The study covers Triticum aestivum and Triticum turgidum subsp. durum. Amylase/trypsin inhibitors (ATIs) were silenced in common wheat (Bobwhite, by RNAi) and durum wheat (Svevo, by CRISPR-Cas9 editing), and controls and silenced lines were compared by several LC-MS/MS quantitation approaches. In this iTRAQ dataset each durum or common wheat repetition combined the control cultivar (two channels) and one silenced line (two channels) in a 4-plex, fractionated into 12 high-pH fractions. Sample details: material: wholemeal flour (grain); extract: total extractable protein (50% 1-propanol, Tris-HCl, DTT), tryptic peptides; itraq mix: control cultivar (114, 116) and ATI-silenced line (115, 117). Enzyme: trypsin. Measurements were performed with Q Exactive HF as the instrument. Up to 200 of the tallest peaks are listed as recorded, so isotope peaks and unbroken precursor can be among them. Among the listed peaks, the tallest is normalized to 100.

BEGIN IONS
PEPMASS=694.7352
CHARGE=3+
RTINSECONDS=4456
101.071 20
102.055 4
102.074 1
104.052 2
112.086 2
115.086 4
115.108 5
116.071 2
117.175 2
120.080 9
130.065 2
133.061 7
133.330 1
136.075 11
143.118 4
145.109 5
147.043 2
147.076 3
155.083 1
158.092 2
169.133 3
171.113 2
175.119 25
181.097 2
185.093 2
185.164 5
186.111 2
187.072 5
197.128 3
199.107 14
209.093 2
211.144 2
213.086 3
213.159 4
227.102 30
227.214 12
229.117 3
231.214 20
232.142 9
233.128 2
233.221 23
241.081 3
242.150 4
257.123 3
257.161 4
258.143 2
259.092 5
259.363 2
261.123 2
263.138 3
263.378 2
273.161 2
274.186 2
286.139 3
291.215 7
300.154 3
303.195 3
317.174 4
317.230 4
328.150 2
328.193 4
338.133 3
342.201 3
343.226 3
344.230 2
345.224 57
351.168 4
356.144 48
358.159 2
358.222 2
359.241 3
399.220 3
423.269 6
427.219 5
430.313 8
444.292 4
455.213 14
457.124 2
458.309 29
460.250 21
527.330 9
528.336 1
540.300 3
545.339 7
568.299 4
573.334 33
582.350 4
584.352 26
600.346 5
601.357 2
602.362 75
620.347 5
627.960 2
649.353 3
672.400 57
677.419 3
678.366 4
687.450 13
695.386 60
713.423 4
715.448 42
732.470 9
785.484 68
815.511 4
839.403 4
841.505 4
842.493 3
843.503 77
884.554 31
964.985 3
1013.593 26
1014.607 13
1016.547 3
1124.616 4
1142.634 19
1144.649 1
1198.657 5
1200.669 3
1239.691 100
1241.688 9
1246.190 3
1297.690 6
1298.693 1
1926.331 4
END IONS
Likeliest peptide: [iTRAQ4plex]-SLISGLQPEEVLVLDAVR
P(correct): 99%
Competing matches: nothing close
Modified residues: an iTRAQ 4-plex tag on the N-terminus
Formula: C90[13C]3H160N23[15N]O29
Matched intensity: 74%
Bonds covered: 16 of 17
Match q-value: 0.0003
Order not shown by the fragments: D15-A16
Peak annotations:
- y1, 175.119
- y2, 274.186
- y4, 460.250
- y5, 573.334
- y6, 672.400
- y7, 785.484
- y8, 884.554
- y9, 1013.593
- y10, 1142.634
- y11, 1239.691
- y11²⁺, 620.347
- b1, 232.142
- b2, 345.224
- b3, 458.309
- b4, 545.339
- b5, 602.362
- b6, 715.448
- b7, 843.503
- y1-NH3, 158.092
- y2-NH3, 257.161
- y3-NH3, 328.193
- y10-H2O, 1124.616
- b4-H2O, 527.330
- b5-H2O, 584.352
- a2, 317.230
- a3, 430.313
- a6, 687.450
- a7, 815.511
- int(GL-CO), 143.118
- int(GL), 171.113
- int(VL-CO), 185.164
- int(DA), 187.072
- int(PE-CO), 199.107
- int(PE-H2O), 209.093
- int(VL), 213.159
- int(PE), 227.102
- int(EV), 229.117
- int(EE-H2O), 241.081
- int(LQ), 242.150
- int(ISG), 258.143
- int(EE), 259.092
- int(DAV), 286.139
- int(LDA), 300.154
- int(PEE-H2O), 338.133
- int(EVL), 342.201
- int(PEE), 356.144
- int(EEV), 358.159
- int(VLDA), 399.220
- int(PEEV), 455.213
- int(PEEVL), 568.299
- imm(Q), 101.071
- imm(E), 102.055
- imm(R-NH3), 112.086
- tag ion, 145.109
- reporter ion, 115.108
- imm(Q)+i, 102.074
- b4-H2O+i, 528.336